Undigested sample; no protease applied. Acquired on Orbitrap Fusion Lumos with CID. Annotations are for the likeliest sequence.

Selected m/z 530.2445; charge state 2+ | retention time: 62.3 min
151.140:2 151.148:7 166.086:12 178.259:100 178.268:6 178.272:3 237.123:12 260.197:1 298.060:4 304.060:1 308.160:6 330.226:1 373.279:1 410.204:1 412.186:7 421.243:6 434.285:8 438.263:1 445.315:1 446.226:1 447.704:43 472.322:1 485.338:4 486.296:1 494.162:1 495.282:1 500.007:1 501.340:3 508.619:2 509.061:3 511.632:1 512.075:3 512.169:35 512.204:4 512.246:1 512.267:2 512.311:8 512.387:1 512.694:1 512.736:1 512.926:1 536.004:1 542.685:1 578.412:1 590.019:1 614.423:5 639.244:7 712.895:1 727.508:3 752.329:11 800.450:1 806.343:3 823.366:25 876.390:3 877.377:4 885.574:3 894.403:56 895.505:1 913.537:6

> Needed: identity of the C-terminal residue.
F = phenylalanine.

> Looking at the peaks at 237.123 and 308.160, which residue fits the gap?
Gap of 71.037 observed, consistent with residue mass 71.037 for alanine (A).

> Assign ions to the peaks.
166.086 (y1 +F); 237.123 (y2 +A); 308.160 (y3 +A); 421.243 (y4 +L); 639.244 (b5); 752.329 (b6 +L); 823.366 (b7 +A); 894.403 (b8 +A); 806.343 (b7-NH3); 876.390 (b8-H2O); 877.377 (b8-NH3)

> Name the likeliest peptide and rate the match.
FM[Oxidation]NTELAAF 0.99

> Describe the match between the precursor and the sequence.
The m/z calculates to 530.2444, so the error is +0.2 ppm.